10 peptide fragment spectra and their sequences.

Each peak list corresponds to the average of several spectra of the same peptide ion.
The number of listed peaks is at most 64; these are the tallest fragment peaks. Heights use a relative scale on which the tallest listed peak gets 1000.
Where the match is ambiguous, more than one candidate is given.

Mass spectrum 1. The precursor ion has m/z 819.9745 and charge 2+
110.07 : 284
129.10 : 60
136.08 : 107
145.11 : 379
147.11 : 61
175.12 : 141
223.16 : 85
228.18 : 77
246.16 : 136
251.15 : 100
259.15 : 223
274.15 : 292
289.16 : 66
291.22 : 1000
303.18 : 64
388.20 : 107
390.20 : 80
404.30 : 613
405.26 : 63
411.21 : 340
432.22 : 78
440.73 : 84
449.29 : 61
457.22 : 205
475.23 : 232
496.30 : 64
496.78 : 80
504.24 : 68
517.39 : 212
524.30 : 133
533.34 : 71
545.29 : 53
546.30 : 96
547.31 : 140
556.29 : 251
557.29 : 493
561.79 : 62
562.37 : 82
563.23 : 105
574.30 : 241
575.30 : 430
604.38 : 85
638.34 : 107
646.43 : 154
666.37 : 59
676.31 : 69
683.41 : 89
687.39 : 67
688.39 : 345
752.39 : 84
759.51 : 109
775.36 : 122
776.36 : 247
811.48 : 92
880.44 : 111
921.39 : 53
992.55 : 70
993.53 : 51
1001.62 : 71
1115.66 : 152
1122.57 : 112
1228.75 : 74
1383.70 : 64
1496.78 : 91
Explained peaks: 291.22 (y1 +K[iTRAQ4plex]), 404.30 (y2 +L), 517.39 (y3 +I), 646.43 (y4 +E), 759.51 (y5 +L), 1001.62 (y7 +NQ), 1115.66 (y8 +N), 1228.75 (y9 +L), 683.41 (y10(2+) +H), 274.15 (b1 +[iTRAQ4plex]-E), 411.21 (b2 +H), 524.30 (b3 +L), 638.34 (b4 +N), 752.39 (b5 +N), 880.44 (b6 +Q), 440.73 (b6(2+)), 993.53 (b7 +L), 1122.57 (b8 +E), 561.79 (b8(2+)), 246.16 (a1), 496.30 (a3), 223.16 (int HL-28), 251.15 (int HL), 110.07 (imm H), 145.11 (intact tag)
First choice: [iTRAQ4plex]-EHLNNQLEILK[iTRAQ4plex] 99%
PTMs: an iTRAQ 4-plex tag on the N-terminus and an iTRAQ 4-plex tag on K11 | Elemental formula: C67[13C]6H123N19[15N]2O21

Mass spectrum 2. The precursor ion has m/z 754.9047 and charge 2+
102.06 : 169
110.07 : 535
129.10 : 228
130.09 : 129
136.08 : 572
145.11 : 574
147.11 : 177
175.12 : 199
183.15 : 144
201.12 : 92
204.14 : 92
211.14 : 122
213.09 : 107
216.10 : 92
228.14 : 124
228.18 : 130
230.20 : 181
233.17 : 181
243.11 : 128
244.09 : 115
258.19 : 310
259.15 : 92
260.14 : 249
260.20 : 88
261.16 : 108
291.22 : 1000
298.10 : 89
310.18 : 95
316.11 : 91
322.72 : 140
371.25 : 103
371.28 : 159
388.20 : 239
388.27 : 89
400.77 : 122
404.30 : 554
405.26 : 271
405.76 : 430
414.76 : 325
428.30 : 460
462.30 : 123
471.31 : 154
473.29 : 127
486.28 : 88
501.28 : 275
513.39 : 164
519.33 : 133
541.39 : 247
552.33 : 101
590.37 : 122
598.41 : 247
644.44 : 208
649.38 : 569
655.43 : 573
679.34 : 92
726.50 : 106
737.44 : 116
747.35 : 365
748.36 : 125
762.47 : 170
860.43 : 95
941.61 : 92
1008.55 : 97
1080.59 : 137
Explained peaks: 291.22 (y1 +K[iTRAQ4plex]), 405.26 (y2 +N), 552.33 (y3 +F), 649.38 (y4 +P), 762.47 (y5 +L), 1008.55 (y7 +MD), 260.14 (b1 +[iTRAQ4plex]-D), 388.20 (b2 +Q), 501.28 (b3 +L), 747.35 (b5 +MD), 860.43 (b6 +L), 473.29 (a3), 145.11 (intact tag), 748.36 (b5 13C)
First choice: [iTRAQ4plex]-DQLMDLPFNK[iTRAQ4plex] 99%
PTMs: an iTRAQ 4-plex tag on the N-terminus and an iTRAQ 4-plex tag on K10 | Elemental formula: C62[13C]6H109N15[15N]2O19S

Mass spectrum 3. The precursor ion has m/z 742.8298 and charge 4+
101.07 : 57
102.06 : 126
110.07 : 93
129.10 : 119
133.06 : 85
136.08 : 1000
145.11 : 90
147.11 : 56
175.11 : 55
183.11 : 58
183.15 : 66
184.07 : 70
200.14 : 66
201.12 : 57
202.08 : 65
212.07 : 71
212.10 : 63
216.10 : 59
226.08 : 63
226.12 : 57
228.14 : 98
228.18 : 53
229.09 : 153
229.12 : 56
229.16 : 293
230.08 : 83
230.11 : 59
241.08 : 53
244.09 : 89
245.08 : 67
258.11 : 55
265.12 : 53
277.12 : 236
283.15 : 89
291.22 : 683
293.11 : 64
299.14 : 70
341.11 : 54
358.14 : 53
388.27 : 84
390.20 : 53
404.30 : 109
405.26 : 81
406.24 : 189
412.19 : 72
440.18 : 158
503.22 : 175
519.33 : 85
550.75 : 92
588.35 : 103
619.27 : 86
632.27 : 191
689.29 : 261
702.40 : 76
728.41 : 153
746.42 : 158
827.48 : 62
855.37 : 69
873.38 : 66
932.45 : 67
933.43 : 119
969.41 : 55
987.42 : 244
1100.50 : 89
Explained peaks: 291.22 (y1 +K[iTRAQ4plex]), 406.24 (y2 +D), 519.33 (y3 +L), 503.22 (b3 +[iTRAQ4plex]-END), 632.27 (b4 +E), 689.29 (b5 +G), 873.38 (b7 +PS), 987.42 (b8 +N), 1100.50 (b9 +I), 588.35 (y4-98), 746.42 (y6-98), 855.37 (b7-18), 969.41 (b8-18), 184.07 (int SN-18), 200.14 (int NI-28), 201.12 (int EV-28), 202.08 (int SN), 216.10 (int EN-28), 226.08 (int EN-18), 228.14 (int NI), 229.09 (int NN), 229.12 (int EV), 230.08 (int ND), 244.09 (int EN), 245.08 (int DE), 265.12 (int YE-28), 293.11 (int YE), 299.14 (int PSN), 358.14 (int ENN), 440.18 (int FYE), 102.06 (imm E), 136.08 (imm Y), 145.11 (intact tag)
First choice: [iTRAQ4plex]-ENDEGPSNIFYEENNEVGTS[Phospho]LDK[iTRAQ4plex] 85%; else [iTRAQ4plex]-ENDEGPSNIFYEENNEVGT[Phospho]SLDK[iTRAQ4plex] 10%
PTMs: an iTRAQ 4-plex tag on the N-terminus, phosphorylation on S20 and an iTRAQ 4-plex tag on K23 | Elemental formula: C117[13C]6H187N30[15N]2O51P

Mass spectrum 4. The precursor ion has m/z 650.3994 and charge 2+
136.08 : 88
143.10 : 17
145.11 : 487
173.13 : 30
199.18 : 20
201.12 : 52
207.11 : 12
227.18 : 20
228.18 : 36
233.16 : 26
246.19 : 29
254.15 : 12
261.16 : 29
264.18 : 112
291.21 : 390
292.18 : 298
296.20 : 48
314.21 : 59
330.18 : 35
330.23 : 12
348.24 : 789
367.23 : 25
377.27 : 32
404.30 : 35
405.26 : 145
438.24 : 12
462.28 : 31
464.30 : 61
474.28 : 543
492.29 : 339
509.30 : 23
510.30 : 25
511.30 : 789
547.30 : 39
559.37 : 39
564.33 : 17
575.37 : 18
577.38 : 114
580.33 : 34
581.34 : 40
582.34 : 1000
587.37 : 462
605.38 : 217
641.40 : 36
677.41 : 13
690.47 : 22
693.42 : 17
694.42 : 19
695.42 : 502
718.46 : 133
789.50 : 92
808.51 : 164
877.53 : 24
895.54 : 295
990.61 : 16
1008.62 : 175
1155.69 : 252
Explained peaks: 291.21 (y1 +K[iTRAQ4plex]), 348.24 (y2 +G), 511.30 (y3 +Y), 582.34 (y4 +A), 695.42 (y5 +I), 808.51 (y6 +L), 895.54 (y7 +S), 1008.62 (y8 +L), 292.18 (b1 +[iTRAQ4plex]-F), 405.26 (b2 +L), 492.29 (b3 +S), 605.38 (b4 +L), 718.46 (b5 +I), 789.50 (b6 +A), 330.23 (y2-18), 564.33 (y4-18), 877.53 (y7-18), 990.61 (y8-18), 474.28 (b3-18), 587.37 (b4-18), 264.18 (a1), 377.27 (a2), 464.30 (a3), 577.38 (a4), 690.47 (a5), 641.40 (p-18(2+)), 173.13 (int LS-28), 199.18 (int LI-28), 201.12 (int LS), 227.18 (int LI), 296.20 (int LSL-18), 314.21 (int LSL), 136.08 (imm Y), 145.11 (intact tag)
First choice: [iTRAQ4plex]-FLSLIAYGK[iTRAQ4plex] 99%
PTMs: an iTRAQ 4-plex tag on the N-terminus and an iTRAQ 4-plex tag on K9 | Elemental formula: C58[13C]6H102N12[15N]2O14 | From protein: Aquaglyceroporin (AQP, Q8II36)

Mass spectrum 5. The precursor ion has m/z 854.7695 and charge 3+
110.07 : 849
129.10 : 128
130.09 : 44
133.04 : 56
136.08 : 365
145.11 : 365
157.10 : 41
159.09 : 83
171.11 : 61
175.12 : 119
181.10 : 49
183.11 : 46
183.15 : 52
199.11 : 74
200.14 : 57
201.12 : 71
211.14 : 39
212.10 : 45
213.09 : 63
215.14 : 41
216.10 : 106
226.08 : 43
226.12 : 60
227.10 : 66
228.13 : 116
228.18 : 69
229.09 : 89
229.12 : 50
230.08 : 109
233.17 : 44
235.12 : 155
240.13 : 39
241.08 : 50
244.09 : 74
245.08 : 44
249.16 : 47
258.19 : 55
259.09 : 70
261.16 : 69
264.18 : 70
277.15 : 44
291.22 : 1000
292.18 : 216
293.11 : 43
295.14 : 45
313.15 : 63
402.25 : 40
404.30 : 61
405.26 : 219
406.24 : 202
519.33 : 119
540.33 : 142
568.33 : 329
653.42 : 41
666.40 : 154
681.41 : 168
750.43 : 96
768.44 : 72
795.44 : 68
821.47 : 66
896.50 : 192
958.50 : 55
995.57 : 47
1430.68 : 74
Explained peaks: 291.22 (y1 +K[iTRAQ4plex]), 406.24 (y2 +D), 519.33 (y3 +I), 666.40 (y4 +F), 795.44 (y5 +E), 958.50 (y6 +Y), 1430.68 (y10), 292.18 (b1 +[iTRAQ4plex]-F), 405.26 (b2 +L), 568.33 (b3 +Y), 681.41 (b4 +L), 768.44 (b5 +S), 896.50 (b7 +AG), 995.57 (b8 +V), 750.43 (b5-18), 821.47 (b6-18), 264.18 (a1), 540.33 (a3), 653.42 (a4), 129.10 (int GV-28), 157.10 (int GV), 171.11 (int PT-28), 181.10 (int PT-18), 183.11 (int LS-18), 199.11 (int PT), 201.12 (int LS), 216.10 (int TN), 228.13 (int AGV), 229.12 (int ID), 233.17 (int FI-28), 235.12 (int HP), 249.16 (int LY-28), 261.16 (int FI), 277.15 (int LY), 293.11 (int YE), 295.14 (int PTN-18), 313.15 (int PTN), 110.07 (imm H), 133.04 (imm C(cam)), 136.08 (imm Y), 145.11 (intact tag)
First choice: [iTRAQ4plex]-FLYLSAGVHPTNC[Carbamidomethyl]YEFIDK[iTRAQ4plex] 99%
PTMs: an iTRAQ 4-plex tag on the N-terminus, carbamidomethylation on C13 and an iTRAQ 4-plex tag on K19 | Elemental formula: C114[13C]6H176N26[15N]2O32S

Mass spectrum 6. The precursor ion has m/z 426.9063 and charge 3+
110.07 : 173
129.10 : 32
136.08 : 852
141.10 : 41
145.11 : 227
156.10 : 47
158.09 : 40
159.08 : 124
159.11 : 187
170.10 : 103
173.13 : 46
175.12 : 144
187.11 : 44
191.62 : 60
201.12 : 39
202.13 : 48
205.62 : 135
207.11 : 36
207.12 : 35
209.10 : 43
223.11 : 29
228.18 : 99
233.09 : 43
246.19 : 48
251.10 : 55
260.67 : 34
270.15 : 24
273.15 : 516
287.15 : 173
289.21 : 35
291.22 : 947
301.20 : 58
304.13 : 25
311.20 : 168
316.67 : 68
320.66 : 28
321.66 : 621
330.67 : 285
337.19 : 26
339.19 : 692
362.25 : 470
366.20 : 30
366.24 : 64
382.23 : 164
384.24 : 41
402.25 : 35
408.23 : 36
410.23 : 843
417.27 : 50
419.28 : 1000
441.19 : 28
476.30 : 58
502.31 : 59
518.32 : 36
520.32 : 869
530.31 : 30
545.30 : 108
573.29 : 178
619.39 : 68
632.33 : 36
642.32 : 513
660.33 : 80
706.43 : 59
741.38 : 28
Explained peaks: 291.22 (y1 +K[iTRAQ4plex]), 362.25 (y2 +A), 419.28 (y3 +G), 520.32 (y4 +T), 260.67 (y4(2+)), 619.39 (y5 +V), 706.43 (y6 +S), 202.13 (b1 +[iTRAQ4plex]-G), 339.19 (b2 +H), 170.10 (b2(2+)), 410.23 (b3 +A), 205.62 (b3(2+)), 573.29 (b4 +Y), 287.15 (b4(2+)), 660.33 (b5 +S), 330.67 (b5(2+)), 402.25 (y3-17), 502.31 (y4-18), 642.32 (b5-18), 321.66 (b5-18(2+)), 741.38 (b6-18), 311.20 (a2), 382.23 (a3), 545.30 (a4), 632.33 (a5), 159.08 (int TG), 159.11 (int SV-28), 173.13 (int VT-28), 187.11 (int SV), 201.12 (int VT), 209.10 (int HA), 223.11 (int YS-28), 233.09 (int YS-18), 251.10 (int YS), 110.07 (imm H), 136.08 (imm Y), 145.11 (intact tag)
First choice: [iTRAQ4plex]-GHAYSVTGAK[iTRAQ4plex] 99%
PTMs: an iTRAQ 4-plex tag on the N-terminus and an iTRAQ 4-plex tag on K10 | Elemental formula: C51[13C]6H91N15[15N]2O16

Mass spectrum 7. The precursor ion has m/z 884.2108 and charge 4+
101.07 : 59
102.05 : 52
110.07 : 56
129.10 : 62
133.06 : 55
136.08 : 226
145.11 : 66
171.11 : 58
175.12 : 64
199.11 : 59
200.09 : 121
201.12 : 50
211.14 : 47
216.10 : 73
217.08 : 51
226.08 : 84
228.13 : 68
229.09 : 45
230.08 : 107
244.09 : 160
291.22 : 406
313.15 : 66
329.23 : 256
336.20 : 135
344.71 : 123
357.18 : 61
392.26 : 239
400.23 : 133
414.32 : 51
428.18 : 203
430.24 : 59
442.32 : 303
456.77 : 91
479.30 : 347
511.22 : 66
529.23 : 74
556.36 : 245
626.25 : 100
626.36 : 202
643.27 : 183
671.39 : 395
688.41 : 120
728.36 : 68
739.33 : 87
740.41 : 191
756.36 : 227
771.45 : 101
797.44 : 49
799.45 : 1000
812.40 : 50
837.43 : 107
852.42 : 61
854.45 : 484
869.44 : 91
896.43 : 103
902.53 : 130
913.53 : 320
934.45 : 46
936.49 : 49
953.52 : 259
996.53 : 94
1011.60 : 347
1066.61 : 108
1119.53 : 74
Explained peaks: 291.22 (y1 +K[iTRAQ4plex]), 392.26 (y2 +T), 479.30 (y3 +S), 626.36 (y4 +F), 740.41 (y5 +N), 854.45 (y6 +N), 953.52 (y7 +V), 1066.61 (y8 +L), 329.23 (b2 +[iTRAQ4plex]-AL), 442.32 (b3 +I), 556.36 (b4 +N), 671.39 (b5 +D), 799.45 (b6 +Q), 1011.60 (b8 +LV), 837.43 (y6-17), 936.49 (y7-17), 414.32 (a3), 771.45 (a6), 171.11 (int PT-28), 199.11 (int PT), 201.12 (int LS), 216.10 (int TN), 217.08 (int DT), 228.13 (int IN), 229.09 (int NN), 230.08 (int ND), 244.09 (int DQ), 313.15 (int PTN), 357.18 (int DQL), 428.18 (int PTND), 529.23 (int PTNDT), 643.27 (int PTNDTN), 101.07 (imm Q), 102.05 (imm E), 145.11 (intact tag)
First choice: [iTRAQ4plex]-ALINDQLVPTNDTNILSEENELVNNFSTK[iTRAQ4plex] 99%
PTMs: an iTRAQ 4-plex tag on the N-terminus and an iTRAQ 4-plex tag on K29 | Elemental formula: C147[13C]6H249N39[15N]2O54

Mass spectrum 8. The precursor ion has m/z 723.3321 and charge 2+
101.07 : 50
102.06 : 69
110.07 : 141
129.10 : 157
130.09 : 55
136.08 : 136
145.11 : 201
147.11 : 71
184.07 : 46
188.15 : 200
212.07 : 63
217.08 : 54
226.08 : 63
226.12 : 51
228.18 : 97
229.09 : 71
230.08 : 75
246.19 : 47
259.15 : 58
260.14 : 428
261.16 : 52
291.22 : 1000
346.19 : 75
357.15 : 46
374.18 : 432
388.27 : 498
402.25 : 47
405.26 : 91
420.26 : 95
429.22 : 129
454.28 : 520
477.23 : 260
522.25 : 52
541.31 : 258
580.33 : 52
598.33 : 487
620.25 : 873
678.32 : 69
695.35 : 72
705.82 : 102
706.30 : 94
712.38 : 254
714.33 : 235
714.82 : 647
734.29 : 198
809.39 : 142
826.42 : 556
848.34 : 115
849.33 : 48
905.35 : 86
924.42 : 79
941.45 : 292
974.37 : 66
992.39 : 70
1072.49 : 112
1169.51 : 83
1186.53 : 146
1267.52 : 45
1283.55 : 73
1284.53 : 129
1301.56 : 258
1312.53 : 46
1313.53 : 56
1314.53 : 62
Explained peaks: 291.22 (y1 +K[iTRAQ4plex]), 454.28 (y2 +Y), 541.31 (y3 +S), 598.33 (y4 +G), 712.38 (y5 +N), 826.42 (y6 +N), 941.45 (y7 +D), 1072.49 (y8 +M), 1186.53 (y9 +N), 260.14 (b1 +[iTRAQ4plex]-D), 374.18 (b2 +N), 620.25 (b4 +MD), 734.29 (b5 +N), 848.34 (b6 +N), 905.35 (b7 +G), 992.39 (b8 +S), 580.33 (y4-18), 695.35 (y5-17), 809.39 (y6-17), 924.42 (y7-17), 1169.51 (y9-17), 357.15 (b2-17), 974.37 (b8-18), 346.19 (a2), 477.23 (a3), 706.30 (a5), 714.33 (p-18(2+)), 714.82 (p-17(2+)), 229.09 (int NN), 230.08 (int DN), 136.08 (imm Y), 145.11 (intact tag), 849.33 (b6 13C)
First choice: [iTRAQ4plex]-DNMDNNGSYK[iTRAQ4plex] 99%
PTMs: an iTRAQ 4-plex tag on the N-terminus and an iTRAQ 4-plex tag on K10 | Elemental formula: C53[13C]6H92N16[15N]2O22S

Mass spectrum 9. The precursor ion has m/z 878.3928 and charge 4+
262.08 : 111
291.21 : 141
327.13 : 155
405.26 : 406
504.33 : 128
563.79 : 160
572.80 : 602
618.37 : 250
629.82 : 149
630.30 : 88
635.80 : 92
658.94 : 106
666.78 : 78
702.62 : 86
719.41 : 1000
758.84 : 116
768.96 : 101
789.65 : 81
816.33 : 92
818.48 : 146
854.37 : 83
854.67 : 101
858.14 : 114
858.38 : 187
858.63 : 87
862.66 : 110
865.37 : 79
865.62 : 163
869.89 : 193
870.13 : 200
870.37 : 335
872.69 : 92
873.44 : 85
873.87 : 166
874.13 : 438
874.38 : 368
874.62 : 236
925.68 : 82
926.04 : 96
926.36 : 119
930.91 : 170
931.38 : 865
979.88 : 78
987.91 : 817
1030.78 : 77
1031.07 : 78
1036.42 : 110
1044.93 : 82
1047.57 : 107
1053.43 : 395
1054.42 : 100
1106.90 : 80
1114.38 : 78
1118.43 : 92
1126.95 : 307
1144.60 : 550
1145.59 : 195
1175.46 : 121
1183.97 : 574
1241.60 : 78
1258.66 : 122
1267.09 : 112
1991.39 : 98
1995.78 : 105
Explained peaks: 291.21 (y1 +K[iTRAQ4plex]), 405.26 (y2 +N), 504.33 (y3 +V), 618.37 (y4 +N), 719.41 (y5 +T), 818.48 (y6 +V), 1047.57 (y8 +DN), 1144.60 (y9 +P), 572.80 (y9(2+)), 1258.66 (y10 +N), 629.82 (y10(2+)), 635.80 (b8(2+)), 758.84 (b10(2+) +MD), 873.87 (b12(2+) +DD), 987.91 (b14(2+) +NN), 1053.43 (b15(2+) +M), 1126.95 (b16(2+) +M[Oxidation]), 1183.97 (b17(2+) +N), 563.79 (y9-18(2+)), 1241.60 (y10-17), 874.38 (y14-17(2+)), 865.37 (b12-17(2+)), 1044.93 (b15-17(2+)), 1118.43 (b16-17(2+)), 1175.46 (b17-17(2+)), 874.13 (p-17(4+)), 262.08 (int M[Oxidation]N), 327.13 (int NPD), 1145.59 (y9 13C)
First choice: [iTRAQ4plex]-DISDEK[iTRAQ4plex]YMMDDDNNMM[Oxidation]NPDNVTNVNK[iTRAQ4plex] 90%; else [iTRAQ4plex]-DISDEK[iTRAQ4plex]YMMDDDNNM[Oxidation]MNPDNVTNVNK[iTRAQ4plex] 5%
PTMs: an iTRAQ 4-plex tag on the N-terminus, an iTRAQ 4-plex tag on K6, oxidation on M16 and an iTRAQ 4-plex tag on K26 | Elemental formula: C134[13C]9H228N37[15N]3O54S4

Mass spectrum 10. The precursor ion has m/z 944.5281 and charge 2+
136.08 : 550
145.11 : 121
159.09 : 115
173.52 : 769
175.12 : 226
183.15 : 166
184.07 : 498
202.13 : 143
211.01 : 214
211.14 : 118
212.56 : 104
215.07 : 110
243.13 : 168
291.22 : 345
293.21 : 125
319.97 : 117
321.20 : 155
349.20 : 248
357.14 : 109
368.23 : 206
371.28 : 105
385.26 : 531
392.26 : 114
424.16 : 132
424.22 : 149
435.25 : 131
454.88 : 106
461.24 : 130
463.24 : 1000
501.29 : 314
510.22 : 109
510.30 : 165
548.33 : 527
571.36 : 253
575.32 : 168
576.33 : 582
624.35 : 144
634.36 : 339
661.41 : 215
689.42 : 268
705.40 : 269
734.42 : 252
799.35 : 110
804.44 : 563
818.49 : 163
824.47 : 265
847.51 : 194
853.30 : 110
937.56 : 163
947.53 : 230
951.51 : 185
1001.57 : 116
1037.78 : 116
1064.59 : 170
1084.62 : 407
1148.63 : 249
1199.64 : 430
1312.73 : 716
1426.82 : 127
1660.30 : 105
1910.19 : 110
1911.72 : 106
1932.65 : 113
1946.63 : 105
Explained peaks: 175.12 (y1 +R), 385.26 (y3 +PL), 661.41 (y5 +YI), 824.47 (y6 +Y), 937.56 (y7 +L), 1084.62 (y8 +F), 1199.64 (y9 +D), 1312.73 (y10 +L), 202.13 (b1 +[iTRAQ4plex]-G), 349.20 (b2 +F), 463.24 (b3 +N), 576.33 (b4 +I), 689.42 (b5 +L), 804.44 (b6 +D), 951.51 (b7 +F), 1064.59 (b8 +L), 368.23 (y3-17), 321.20 (a2), 435.25 (a3), 548.33 (a4), 183.15 (int IP-28), 211.14 (int IP), 424.22 (int FLY), 136.08 (imm Y), 145.11 (intact tag)
First choice: [iTRAQ4plex]-GFNILDFLYYIPLR 99%
PTMs: an iTRAQ 4-plex tag on the N-terminus | Elemental formula: C91[13C]3H138N19[15N]O21

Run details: Species sampled: Plasmodium falciparum. Precursors were fragmented using HCD.